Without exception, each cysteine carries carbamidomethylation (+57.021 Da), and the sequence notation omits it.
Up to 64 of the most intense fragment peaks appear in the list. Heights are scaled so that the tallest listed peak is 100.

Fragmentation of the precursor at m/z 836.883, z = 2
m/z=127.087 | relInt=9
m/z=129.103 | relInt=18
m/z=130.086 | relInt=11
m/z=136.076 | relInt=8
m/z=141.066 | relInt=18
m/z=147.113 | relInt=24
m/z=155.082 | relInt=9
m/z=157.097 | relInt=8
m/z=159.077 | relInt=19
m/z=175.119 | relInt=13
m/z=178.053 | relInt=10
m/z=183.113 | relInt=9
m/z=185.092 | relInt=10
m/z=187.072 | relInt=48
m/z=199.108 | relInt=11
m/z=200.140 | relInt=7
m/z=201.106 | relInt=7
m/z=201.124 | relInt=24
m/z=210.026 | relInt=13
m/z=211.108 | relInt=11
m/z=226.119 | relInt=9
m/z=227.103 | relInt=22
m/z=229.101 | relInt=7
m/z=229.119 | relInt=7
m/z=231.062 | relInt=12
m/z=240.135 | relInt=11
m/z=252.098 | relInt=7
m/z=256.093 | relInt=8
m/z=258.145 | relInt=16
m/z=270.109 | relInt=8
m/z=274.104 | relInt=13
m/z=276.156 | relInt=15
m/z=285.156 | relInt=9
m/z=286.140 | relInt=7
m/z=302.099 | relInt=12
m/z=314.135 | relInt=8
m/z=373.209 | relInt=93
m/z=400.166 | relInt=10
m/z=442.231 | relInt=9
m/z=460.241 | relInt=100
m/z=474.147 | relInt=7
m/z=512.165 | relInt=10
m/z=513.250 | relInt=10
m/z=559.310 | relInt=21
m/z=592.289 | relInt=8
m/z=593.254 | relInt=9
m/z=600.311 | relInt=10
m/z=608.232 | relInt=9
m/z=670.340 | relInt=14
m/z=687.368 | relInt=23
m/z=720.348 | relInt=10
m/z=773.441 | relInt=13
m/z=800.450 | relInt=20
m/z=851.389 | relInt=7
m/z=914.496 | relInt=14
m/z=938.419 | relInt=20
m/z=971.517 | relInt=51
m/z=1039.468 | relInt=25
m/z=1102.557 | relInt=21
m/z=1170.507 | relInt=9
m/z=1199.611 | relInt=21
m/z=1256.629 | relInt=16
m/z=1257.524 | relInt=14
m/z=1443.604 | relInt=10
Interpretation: ADDDGPMGNIQVAP[+15.9949]EK
How sure: high
PTMs: oxidation on P14 | Elemental formula: C68H109N19O28S | Theoretical neutral mass: 1671.7410 Da | Bond coverage: 13 of 15 | Observed mass: 1671.751 Da | Stretches of unproven order: A1-D2, A13-P14
Fragment ions: 127.087 int GP-CO | 129.103 y1-H2O | 130.086 y1-NH3 | 147.113 y1 | 155.082 int GP | 157.097 int AP[+15.9949]-CO | 159.077 a2 | 185.092 int AP[+15.9949] | 187.072 b2 | 201.106 int PM-CO | 229.101 int PM | 231.062 int DD | 258.145 y2-H2O | 270.109 int DGP | 274.104 a3 | 276.156 y2 | 285.156 int GNI | 302.099 b3 | 314.135 int AP[+15.9949]E | 400.166 int PMGN | 442.231 y4-H2O | 460.241 y4 | 474.147 b5 | 513.250 int PMGNI | 559.310 y5 | 600.311 y11++ | 670.340 y6-NH3 | 687.368 y6 | 800.450 y7 | 914.496 y8 | 971.517 y9 | 1102.557 y10 | 1199.611 y11 | 1256.629 y12

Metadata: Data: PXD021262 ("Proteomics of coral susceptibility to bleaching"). Sample conditions: organism: Montipora capitata; material: coral tissue and skeletal matrix. Enzymatic digestion was performed using trypsin. The measurements used Q Exactive as the mass spectrometer and HCD for fragmentation.